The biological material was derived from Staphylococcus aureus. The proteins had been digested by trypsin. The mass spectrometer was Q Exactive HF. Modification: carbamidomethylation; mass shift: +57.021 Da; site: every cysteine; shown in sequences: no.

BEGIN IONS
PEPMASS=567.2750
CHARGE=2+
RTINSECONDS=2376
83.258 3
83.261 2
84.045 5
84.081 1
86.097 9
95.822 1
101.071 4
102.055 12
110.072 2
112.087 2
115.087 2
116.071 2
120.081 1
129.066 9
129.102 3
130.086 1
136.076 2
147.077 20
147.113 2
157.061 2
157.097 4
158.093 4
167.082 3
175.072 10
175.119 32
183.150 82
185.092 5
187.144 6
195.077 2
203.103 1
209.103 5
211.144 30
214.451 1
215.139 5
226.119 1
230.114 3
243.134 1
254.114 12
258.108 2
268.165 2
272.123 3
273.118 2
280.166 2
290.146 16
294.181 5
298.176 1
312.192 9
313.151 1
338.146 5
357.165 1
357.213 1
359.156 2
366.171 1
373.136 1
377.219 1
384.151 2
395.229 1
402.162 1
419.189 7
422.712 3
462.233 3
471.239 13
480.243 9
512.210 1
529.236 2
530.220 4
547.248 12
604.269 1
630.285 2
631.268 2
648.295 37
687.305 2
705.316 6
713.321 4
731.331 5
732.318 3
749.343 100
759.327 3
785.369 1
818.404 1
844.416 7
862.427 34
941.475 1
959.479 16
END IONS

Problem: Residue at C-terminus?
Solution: Arginine (R)

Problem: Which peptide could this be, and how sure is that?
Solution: SSPLTTQEDR, probability 99%

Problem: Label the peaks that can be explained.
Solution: imm. E-H2O (84.045) | imm. L/I (86.097) | imm. Q (101.071) | imm. E (102.055) | imm. R-NH3 (112.087) | a2 (147.077) | b2-H2O (157.061) | internal SP-CO (157.097) | y1-NH3 (158.093) | internal SP-H2O (167.082) | b2 (175.072) | y1 (175.119) | internal PL-CO (183.150) | internal SP (185.092) | internal LT-CO (187.144) | internal TT (203.103) | internal PL (211.144) | internal LT (215.139) | internal TQ (230.114) | b3-H2O (254.114) | internal QE (258.108) | b3 (272.123) | y2-NH3 (273.118) | internal SPL-H2O (280.166) | y2 (290.146) | internal PLT-H2O (294.181) | internal SPL (298.176) | internal PLT (312.192) | internal TQE (359.156) | y6-H2O^2 (366.171) | internal QED (373.136) | y3-NH3 (402.162) | y3 (419.189) | y7-H2O^2 (422.712) | y8-H2O^2 (471.239) | y8^2 (480.243) | y4-H2O (529.236) | y4-NH3 (530.220) | y4 (547.248) | y5-H2O (630.285) | y5-NH3 (631.268) | y5 (648.295) | y6-H2O (731.331) | y6-NH3 (732.318) | y6 (749.343) | y7 (862.427) | y8-H2O (941.475) | y8 (959.479)